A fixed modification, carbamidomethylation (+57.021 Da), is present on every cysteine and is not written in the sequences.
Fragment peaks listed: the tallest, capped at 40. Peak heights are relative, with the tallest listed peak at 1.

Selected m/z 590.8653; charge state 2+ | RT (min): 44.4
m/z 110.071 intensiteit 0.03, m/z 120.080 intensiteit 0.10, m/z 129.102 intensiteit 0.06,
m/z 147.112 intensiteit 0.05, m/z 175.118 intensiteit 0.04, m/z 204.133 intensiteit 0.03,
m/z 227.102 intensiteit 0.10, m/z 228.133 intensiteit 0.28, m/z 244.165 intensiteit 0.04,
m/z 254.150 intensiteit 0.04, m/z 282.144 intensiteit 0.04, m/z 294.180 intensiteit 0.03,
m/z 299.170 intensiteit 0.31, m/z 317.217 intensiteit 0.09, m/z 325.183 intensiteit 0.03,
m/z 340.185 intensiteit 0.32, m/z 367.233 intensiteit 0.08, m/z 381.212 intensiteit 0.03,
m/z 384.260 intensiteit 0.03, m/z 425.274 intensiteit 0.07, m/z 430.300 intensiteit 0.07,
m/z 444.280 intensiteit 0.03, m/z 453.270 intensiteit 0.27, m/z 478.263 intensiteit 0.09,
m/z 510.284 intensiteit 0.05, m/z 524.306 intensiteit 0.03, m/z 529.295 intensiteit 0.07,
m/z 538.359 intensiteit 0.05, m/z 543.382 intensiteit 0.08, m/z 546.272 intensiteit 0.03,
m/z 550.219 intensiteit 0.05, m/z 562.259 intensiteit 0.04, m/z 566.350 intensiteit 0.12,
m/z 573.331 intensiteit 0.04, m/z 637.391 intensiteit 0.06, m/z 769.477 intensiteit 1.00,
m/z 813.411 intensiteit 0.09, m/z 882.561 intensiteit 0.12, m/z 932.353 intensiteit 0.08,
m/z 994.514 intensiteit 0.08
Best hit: LNALPEIILGK
Confidence: very strong
Modified residues: none; Chemical formula: C55H97N13O15; Theoretical neutral mass: 1179.7227 Da; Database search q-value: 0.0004; Observed mass: 1179.716 Da
What each peak is: y1-H2O (129.102) | y1 (147.112) | y2 (204.133) | int PE (227.102) | b2 (228.133) | b3-NH3 (282.144) | b3 (299.170) | y3 (317.217) | int LPE (340.185) | y4 (430.300) | int LPEI (453.270) | y5 (543.382) | int PEIIL (566.350) | y7 (769.477) | y8 (882.561)

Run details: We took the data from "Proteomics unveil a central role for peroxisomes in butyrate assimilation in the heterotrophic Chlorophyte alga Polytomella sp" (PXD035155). The sample was taken from Polytomella sp. SAG 198.80. Sample conditions: strain: SAG 198.80; material: cells; medium: HAP medium with acetate (1 gC/L); time: exponential growth phase. Digestion: trypsin. Mass spectrometer used: Q Exactive HF.